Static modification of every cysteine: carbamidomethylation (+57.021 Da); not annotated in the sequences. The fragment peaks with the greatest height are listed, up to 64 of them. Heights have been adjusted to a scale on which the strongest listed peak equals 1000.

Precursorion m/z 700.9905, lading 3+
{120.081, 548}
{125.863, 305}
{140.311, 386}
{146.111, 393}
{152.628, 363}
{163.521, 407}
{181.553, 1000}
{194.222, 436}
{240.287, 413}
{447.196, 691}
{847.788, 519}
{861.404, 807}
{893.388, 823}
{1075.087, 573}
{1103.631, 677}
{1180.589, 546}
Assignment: RWNFEQISFPNM[Oxidation]ASDSR (confidence 0.60)
Fragment assignments:
893.388,y8
861.404,b6
447.196,y8++
120.081,imm(F)

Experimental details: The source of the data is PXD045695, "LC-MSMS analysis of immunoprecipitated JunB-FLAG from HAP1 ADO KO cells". Sample: Homo sapiens. Sample details: strain: HAP1; material: cells; genotype: ADO knockout, transfected with JUNB-FLAG plasmid; health: chronic myelogenous leukemia derived cell line; treatment: non-targeting control siRNA; dose: 25 nM siRNA; medium: IMDM; extract: JUNB-FLAG immunoprecipitation (Flag-Trap), Arg-C digest. Data were collected with HCD fragmentation on Orbitrap Eclipse.